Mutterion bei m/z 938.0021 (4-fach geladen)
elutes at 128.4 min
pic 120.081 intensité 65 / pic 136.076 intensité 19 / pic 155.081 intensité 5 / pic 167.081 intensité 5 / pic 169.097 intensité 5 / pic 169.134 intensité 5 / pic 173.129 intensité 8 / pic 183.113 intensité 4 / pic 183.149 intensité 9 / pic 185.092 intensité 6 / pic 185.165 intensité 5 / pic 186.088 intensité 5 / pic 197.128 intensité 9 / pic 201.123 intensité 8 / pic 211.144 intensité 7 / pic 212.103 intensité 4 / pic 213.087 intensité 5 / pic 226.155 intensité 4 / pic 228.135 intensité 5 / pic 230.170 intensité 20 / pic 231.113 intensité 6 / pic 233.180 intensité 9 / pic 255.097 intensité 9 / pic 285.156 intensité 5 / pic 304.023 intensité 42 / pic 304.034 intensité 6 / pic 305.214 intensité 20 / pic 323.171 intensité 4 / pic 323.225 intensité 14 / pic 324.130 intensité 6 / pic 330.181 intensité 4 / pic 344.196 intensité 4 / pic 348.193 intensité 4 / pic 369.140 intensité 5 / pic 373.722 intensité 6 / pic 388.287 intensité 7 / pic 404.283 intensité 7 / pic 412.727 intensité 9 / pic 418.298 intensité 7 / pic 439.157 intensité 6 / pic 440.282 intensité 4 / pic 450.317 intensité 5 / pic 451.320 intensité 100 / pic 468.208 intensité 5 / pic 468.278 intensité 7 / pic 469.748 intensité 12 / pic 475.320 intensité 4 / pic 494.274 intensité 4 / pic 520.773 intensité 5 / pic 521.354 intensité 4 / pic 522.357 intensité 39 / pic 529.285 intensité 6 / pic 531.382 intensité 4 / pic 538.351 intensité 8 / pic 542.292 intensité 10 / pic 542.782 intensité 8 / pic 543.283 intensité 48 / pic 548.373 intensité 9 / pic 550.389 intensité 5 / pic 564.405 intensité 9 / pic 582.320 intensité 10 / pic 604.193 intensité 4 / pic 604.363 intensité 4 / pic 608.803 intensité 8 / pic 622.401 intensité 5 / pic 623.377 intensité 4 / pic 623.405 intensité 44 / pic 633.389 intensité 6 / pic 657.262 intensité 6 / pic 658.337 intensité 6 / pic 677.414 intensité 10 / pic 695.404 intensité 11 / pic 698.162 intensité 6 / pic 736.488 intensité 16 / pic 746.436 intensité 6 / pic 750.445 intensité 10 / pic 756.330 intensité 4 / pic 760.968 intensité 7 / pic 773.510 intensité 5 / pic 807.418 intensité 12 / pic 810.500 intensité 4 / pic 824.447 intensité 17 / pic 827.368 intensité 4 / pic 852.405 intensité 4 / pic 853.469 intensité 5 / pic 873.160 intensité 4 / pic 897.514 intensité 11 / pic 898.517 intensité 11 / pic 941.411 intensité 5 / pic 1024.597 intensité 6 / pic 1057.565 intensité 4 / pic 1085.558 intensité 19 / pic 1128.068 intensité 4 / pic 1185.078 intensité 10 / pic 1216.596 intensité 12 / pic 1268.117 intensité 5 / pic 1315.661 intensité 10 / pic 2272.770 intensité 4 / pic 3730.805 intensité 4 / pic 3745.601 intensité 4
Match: (+304.21)-YNLENFMVINAVAFDHADPSIFTVLTAK(+304.21)
ID confidence: fairly high
Also possible: -
PTMs: a TMTpro tag on the N-terminus and a TMTpro tag on K28 | Theoretical neutral mass: 3747.9832 Da | Mass error: -1.0 ppm | Matched intensity: 50% | Bond coverage: 12 of 27 | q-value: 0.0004 | Source protein: Homogentisate 1,2-dioxygenase (Hgd, A6IR88) | Protein positions: 277-304 | Observed mass: 3747.979 Da
Assignments:
Imm-F	120.081
Imm-Y	136.076
internal PS-H2O	167.081
internal SI-CO	173.129
internal SI-H2O	183.113
internal PS	185.092
internal NA	186.088
internal SI	201.123
internal DP	213.087
internal NL	228.135
internal NAV	285.156
whole tag	305.214
internal DHA	324.130
internal SIF-H2O	330.181
internal SIF	348.193
internal DHAD	439.157
a1	440.282
y1	451.320
b1	468.278
y2	522.357
b2	582.320
y3	623.405
y9-H2O(2+)	633.389
b3	695.404
y4	736.488
b4-NH3	807.418
b4	824.447
a6	1057.565
b6	1085.558
b18(2+)	1185.078
b7	1216.596
b20-H2O(2+)	1268.117
b8	1315.661

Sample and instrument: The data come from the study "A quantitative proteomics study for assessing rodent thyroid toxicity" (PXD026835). The specimen is from Rattus norvegicus. Tissue lysed in RIPA buffer with inhibitors; SP3 digestion with trypsin; TMTpro 16-plex labelling; two fractions; nano-LC (UltiMate 3000, NanoMate ESI) on Q Exactive HF, top-15 data-dependent acquisition. The sample: strain: Wistar (RjHan:WI), male; material: liver; fraction: 1. The proteins underwent trypsin digestion. Recorded with HCD fragmentation (instrument: Q Exactive HF).